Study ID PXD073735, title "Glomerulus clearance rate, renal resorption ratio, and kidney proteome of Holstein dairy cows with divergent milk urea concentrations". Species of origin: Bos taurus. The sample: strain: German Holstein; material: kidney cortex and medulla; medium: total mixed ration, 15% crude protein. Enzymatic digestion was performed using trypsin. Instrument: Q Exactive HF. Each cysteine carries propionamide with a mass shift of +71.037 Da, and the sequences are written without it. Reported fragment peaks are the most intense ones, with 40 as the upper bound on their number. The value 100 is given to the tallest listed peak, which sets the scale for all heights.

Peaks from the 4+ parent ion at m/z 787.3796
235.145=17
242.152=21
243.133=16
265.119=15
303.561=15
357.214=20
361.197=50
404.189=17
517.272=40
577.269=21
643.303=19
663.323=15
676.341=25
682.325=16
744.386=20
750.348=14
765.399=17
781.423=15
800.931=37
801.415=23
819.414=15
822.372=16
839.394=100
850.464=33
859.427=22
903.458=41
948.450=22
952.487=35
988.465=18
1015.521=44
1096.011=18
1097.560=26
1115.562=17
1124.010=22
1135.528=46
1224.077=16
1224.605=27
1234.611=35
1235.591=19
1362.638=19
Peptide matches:
* EIQNDPAALEDFGGTLLQVFEDNLLNDR	90%
Modified residues: none | Theoretical neutral mass: 3145.5204 Da | Intensity explained: 39% | Species: Bos taurus | Observed mass: 3145.489 Da | Order not shown by the fragments: E1-I2, Q3-A8, E10-L17, N23-L24, N26-R28
Assignments: 243.133 [b2] | 404.189 [y3] | 517.272 [y4] | 744.386 [y6] | 750.348 [b7-H2O] | 822.372 [b8-NH3] | 839.394 [b8] | 859.427 [y7] | 952.487 [b9] | 988.465 [y8] | 1135.528 [y9] | 1234.611 [y10] | 1362.638 [y11]